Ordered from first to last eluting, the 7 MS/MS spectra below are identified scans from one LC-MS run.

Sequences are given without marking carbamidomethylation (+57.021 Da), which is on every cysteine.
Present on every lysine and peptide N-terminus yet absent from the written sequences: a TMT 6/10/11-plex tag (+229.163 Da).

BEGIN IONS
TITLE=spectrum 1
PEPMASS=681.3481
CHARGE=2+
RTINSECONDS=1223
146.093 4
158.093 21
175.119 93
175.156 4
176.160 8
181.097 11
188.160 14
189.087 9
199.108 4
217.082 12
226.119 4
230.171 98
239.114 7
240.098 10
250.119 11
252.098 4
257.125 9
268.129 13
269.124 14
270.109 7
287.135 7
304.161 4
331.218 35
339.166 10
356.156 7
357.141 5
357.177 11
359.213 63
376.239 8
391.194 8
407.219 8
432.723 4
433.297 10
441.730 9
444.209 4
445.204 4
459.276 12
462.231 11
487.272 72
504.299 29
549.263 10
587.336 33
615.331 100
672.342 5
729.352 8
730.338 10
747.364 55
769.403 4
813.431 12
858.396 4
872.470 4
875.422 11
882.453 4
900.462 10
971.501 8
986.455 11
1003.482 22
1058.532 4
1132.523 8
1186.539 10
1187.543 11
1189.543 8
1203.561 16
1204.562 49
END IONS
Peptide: EQQPTSASER (0.99)
Calculated mass: 1360.6786 Da
Protein: Nucleoprotein TPR (Tpr, F6ZDS4)
Stretches of unproven order: P4-T5
Peak annotations:
ion	m/z
y1+	175.119
y2+	304.161
y3+	391.194
y4+	462.231
y5+	549.263
y7+	747.364
y8+	875.422
y9+	1003.482
b1+	359.213
b2+	487.272
b3+	615.331
b5+	813.431
b6+	900.462
b7+	971.501
b8+	1058.532
y1-NH3+	158.093
y2-NH3+	287.135
y4-NH3+	445.204
y7-H2O+	729.352
y7-NH3+	730.338
y8-NH3+	858.396
y9-NH3+	986.455
b6-H2O+	882.453
a1+	331.218
a2+	459.276
a3+	587.336
a6+	872.470
prec-H2O++	672.342
PT-H2O internal	181.097
TS internal	189.087
PT internal	199.108
SE internal	217.082
QP internal	226.119
QQ internal	257.125
PTSA internal	357.177
PTSAS internal	444.209
tag ion	230.171

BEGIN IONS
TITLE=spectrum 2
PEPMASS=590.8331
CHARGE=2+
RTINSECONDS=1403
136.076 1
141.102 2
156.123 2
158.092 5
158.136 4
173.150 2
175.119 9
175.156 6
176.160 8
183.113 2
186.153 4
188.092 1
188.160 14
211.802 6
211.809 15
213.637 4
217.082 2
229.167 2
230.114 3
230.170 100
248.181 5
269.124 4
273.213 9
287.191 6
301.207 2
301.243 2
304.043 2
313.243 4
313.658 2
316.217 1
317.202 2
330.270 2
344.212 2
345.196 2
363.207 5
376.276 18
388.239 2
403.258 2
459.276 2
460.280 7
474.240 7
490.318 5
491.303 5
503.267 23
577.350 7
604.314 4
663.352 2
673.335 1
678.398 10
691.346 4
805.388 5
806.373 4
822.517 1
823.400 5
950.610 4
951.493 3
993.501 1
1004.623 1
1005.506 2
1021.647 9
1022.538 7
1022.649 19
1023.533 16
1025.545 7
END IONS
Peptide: GTDTSNK (0.99)
Calculated mass: 1179.6501 Da
Protein: C-Jun-amino-terminal kinase-interacting protein 4 (Spag9, Q58A65)
Stretches of unproven order: none
Peak annotations:
ion	m/z
y1+	376.276
y2+	490.318
y3+	577.350
y4+	678.398
b1+	287.191
b2+	388.239
b3+	503.267
b4+	604.314
b5+	691.346
b6+	805.388
b5-H2O+	673.335
a5+	663.352
tag ion	230.170

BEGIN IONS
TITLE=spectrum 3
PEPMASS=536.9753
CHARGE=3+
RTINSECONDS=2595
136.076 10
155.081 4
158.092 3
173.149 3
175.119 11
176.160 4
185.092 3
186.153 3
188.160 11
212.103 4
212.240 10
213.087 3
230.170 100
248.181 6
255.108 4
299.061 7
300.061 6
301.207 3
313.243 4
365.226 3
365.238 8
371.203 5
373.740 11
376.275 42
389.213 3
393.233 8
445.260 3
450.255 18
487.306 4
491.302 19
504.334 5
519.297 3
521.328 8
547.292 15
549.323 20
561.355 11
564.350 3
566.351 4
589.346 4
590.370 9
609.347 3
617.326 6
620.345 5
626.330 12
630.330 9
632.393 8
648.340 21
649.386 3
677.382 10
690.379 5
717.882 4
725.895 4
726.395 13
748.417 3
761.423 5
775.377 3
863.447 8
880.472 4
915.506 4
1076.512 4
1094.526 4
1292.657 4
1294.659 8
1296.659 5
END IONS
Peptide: YGVQADRVDK (0.99)
Calculated mass: 1607.9037 Da
Protein: Src substrate cortactin (Cttn, Q60598)
Stretches of unproven order: none
Peak annotations:
ion	m/z
y1+	376.275
y2+	491.302
y3+	590.370
y4++	373.740
b1+	393.233
b2+	450.255
b3+	549.323
b4+	677.382
b5+	748.417
b6+	863.447
b9++	617.326
y4-NH3++	365.226
y6-NH3+	915.506
a1+	365.238
a3+	521.328
a4+	649.386
DRV internal	371.203
Y immonium	136.076
tag ion	230.170

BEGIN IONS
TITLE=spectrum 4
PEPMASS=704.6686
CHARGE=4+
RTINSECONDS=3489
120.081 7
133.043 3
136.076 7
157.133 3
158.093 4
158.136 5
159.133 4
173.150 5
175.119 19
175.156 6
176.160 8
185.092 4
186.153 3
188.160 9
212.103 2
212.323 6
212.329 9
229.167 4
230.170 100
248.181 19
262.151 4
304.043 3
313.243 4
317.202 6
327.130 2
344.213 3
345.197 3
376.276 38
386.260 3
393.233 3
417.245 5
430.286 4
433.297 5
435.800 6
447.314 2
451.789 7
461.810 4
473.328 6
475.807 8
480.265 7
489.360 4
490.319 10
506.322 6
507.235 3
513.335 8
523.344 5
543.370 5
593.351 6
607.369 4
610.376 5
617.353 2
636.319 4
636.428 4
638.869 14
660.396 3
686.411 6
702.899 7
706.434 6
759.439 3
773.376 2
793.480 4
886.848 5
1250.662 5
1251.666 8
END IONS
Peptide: YSLKPNDQILAEDKHK (0.99)
Calculated mass: 2814.6415 Da
Protein: Adenosine kinase (Adk, P55264)
Stretches of unproven order: P5-D7, L10-D13
Peak annotations:
ion	m/z
y1+	376.276
y2+	513.335
y3++	435.800
y8++	706.434
b1+	393.233
b2+	480.265
b3+	593.351
b4++	475.807
b7++	638.869
b8++	702.899
b9++	759.439
PND internal	327.130
Y immonium	136.076
tag ion	230.170

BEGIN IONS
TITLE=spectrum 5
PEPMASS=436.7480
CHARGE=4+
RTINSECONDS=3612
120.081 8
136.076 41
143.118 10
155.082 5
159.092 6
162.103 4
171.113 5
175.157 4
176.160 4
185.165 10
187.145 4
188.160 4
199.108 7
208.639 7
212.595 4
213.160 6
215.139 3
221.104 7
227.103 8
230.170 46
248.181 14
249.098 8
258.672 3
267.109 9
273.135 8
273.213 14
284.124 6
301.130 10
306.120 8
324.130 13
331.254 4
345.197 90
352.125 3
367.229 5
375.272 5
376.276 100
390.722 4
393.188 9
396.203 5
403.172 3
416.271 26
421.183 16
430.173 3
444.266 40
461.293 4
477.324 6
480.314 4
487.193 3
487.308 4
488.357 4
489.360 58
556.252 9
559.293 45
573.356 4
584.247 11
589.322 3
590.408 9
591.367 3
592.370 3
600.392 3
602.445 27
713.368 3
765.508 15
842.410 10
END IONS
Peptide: DVDPGEHYIIK (0.99)
Calculated mass: 1742.9609 Da
Protein: Arginase-1 (Arg1, Q61176)
Stretches of unproven order: P4-G5
Peak annotations:
ion	m/z
y1+	376.276
y2+	489.360
y3+	602.445
y4+	765.508
b1+	345.197
b2+	444.266
b3+	559.293
b5+	713.368
b6+	842.410
a2+	416.271
PG internal	155.082
EH-H2O internal	249.098
EH internal	267.109
HY-CO internal	273.135
PGE internal	284.124
HY internal	301.130
GEH-H2O internal	306.120
GEH internal	324.130
PGEH internal	421.183
EHY internal	430.173
GEHY internal	487.193
PGEHY internal	584.247
Y immonium	136.076
tag ion	230.170

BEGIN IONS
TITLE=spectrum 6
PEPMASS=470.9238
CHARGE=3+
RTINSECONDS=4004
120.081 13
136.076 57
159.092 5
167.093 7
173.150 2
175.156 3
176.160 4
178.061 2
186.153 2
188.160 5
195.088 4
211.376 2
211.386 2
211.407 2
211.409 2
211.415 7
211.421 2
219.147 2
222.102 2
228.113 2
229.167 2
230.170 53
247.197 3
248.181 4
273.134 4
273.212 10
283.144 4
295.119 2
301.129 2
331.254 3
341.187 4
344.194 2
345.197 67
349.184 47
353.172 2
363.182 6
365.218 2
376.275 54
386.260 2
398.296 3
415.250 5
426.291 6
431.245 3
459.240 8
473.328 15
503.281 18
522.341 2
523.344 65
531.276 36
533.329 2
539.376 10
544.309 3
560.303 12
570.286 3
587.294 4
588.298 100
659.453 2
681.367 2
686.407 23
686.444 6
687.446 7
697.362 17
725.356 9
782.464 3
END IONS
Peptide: DWGHYFK (0.99)
Calculated mass: 1409.7498 Da
Protein: Keratin, type I cytoskeletal 18 (Krt18, P05784)
Stretches of unproven order: none
Peak annotations:
ion	m/z
y1+	376.275
y2+	523.344
y3+	686.407
b1+	345.197
b2+	531.276
b3+	588.298
b4+	725.356
b4++	363.182
b3-H2O+	570.286
a2+	503.281
a3+	560.303
a4+	697.362
GH-CO internal	167.093
GH internal	195.088
HY-CO internal	273.134
HY internal	301.129
F immonium	120.081
Y immonium	136.076
W immonium	159.092
tag ion	230.170

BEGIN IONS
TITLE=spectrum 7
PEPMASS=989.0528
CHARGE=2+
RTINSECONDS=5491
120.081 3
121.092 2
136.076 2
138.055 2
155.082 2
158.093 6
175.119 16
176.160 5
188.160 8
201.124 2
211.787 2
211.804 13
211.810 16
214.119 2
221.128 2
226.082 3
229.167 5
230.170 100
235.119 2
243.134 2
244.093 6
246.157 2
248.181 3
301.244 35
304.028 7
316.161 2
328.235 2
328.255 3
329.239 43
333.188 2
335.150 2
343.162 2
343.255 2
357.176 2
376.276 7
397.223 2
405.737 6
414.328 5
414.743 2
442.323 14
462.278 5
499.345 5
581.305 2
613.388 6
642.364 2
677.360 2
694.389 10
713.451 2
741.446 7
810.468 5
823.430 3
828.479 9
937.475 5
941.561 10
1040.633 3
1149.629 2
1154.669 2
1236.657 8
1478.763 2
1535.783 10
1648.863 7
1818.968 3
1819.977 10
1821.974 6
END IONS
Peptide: VIGNQSLVNELTFSAR (0.99)
Calculated mass: 1976.0894 Da
Protein: Delta(3,5)-Delta(2,4)-dienoyl-CoA isomerase, mitochondrial (Ech1, O35459)
Stretches of unproven order: T12-F13
Peak annotations:
ion	m/z
y1+	175.119
y2+	246.157
y3+	333.188
y5+	581.305
y6+	694.389
y7+	823.430
y8+	937.475
y10+	1149.629
y11+	1236.657
y13+	1478.763
y14+	1535.783
y15+	1648.863
b1+	329.239
b2+	442.323
b3+	499.345
b4+	613.388
b5+	741.446
b6+	828.479
b7+	941.561
b8+	1040.633
b9+	1154.669
y1-NH3+	158.093
y3-NH3+	316.161
y6-NH3+	677.360
b6-H2O+	810.468
a1+	301.244
a2+	414.328
a5+	713.451
SL internal	201.124
VN internal	214.119
NE-H2O internal	226.082
EL internal	243.134
NE internal	244.093
VNE internal	343.162
NEL internal	357.176
F immonium	120.081
tag ion	230.170

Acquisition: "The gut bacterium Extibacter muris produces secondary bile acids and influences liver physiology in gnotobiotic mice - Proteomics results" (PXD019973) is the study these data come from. The analysed material came from Mus musculus. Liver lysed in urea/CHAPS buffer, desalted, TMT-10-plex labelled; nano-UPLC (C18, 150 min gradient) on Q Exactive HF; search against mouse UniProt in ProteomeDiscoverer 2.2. Sample conditions: material: liver. For digestion, trypsin was used. Spectra from Q Exactive HF.